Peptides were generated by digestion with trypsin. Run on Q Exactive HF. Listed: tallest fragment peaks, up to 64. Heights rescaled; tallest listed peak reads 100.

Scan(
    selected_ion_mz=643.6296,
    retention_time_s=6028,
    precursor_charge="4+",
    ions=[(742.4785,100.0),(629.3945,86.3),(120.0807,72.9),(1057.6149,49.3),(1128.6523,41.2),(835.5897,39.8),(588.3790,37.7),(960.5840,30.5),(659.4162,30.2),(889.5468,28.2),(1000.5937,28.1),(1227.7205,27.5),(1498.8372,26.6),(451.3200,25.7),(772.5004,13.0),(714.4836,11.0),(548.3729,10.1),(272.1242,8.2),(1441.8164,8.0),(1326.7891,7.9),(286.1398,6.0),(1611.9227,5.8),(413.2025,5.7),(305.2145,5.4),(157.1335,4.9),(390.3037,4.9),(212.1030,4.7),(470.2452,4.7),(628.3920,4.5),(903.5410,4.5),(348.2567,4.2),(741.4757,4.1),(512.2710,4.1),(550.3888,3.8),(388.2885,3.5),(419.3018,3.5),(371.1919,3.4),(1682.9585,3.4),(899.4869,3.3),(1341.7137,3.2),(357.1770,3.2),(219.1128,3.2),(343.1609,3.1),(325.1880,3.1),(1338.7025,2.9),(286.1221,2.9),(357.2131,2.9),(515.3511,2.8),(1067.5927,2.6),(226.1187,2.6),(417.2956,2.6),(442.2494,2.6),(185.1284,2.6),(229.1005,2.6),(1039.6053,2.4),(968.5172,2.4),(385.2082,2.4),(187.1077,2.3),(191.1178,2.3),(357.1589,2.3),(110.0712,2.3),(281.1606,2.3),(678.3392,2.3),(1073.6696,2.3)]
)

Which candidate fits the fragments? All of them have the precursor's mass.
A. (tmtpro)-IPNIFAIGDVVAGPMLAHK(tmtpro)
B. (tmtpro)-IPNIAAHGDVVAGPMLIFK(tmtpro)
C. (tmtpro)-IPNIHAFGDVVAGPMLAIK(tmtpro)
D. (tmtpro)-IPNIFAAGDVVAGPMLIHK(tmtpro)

It's A: (tmtpro)-IPNIFAIGDVVAGPMLAHK(tmtpro).

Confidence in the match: high
What each peak is: imm(H) 110.0712, imm(F) 120.0807, internal-AI-CO 157.1335, internal-AI 185.1284, internal-FA-CO 191.1178, internal-PN 212.1030, internal-FA 219.1128, internal-AGP 226.1187, internal-PM 229.1005, internal-GDV 272.1242, internal-GPM 286.1221, internal-IGD 286.1398, intact tag 305.2145, internal-PNI 325.1880, internal-AGPM 357.1589, internal-AIGD 357.1770, internal-GDVV 371.1919, internal-IGDV 385.2082, a(1) 390.3037, y(1) 451.3200, b(2) 515.3511, y(2) 588.3790, b(3) 629.3945, y(3) 659.4162, a(4) 714.4836, b(4) 742.4785, y(4) 772.5004, b(5) 889.5468, y(5) 903.5410, b(6) 960.5840, y(6) 1000.5937, y(7) 1057.6149, b(7) 1073.6696, y(8) 1128.6523, y(9) 1227.7205, y(10) 1326.7891, y(11) 1441.8164, y(12) 1498.8372, y(13) 1611.9227, y(14) 1682.9585